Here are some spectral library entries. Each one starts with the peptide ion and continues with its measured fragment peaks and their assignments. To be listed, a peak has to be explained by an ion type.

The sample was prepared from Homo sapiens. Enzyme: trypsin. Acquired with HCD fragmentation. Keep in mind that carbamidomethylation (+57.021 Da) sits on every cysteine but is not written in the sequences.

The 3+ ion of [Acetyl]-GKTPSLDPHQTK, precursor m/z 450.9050
[129.102,0.26] = y1-H2O
[147.113,0.16] = y1
[157.097,0.12] = PS-CO internal
[171.113,0.21] = TP-CO internal
[185.092,0.17] = PS internal
[199.108,0.13] = TP internal
[201.123,0.05] = SL internal
[211.107,0.18] = b2-NH3
[228.134,0.70] = b2
[235.118,0.20] = PH internal
[248.160,0.13] = y2
[296.664,0.05] = y5-H2O++
[305.668,1.00] = y5++
[329.181,0.43] = b3
[358.207,0.12] = y3-H2O
[359.193,0.05] = y3-NH3
[363.178,0.15] = y6++
[376.218,0.13] = y3
[413.203,0.54] = PSLD internal
[463.241,0.05] = y8++
[464.225,0.05] = PHQT internal
[495.265,0.10] = y4-H2O
[496.240,0.16] = b5-NH3
[511.765,0.56] = y9++
[562.291,0.21] = y10++
[562.794,0.21] = y10++ M+1
[592.318,0.05] = y5-H2O
[610.330,1.00] = y5
[723.363,0.16] = b7-H2O
[725.357,0.16] = y6
[838.449,0.14] = y7
[925.476,0.34] = y8
Chance of being right: 99%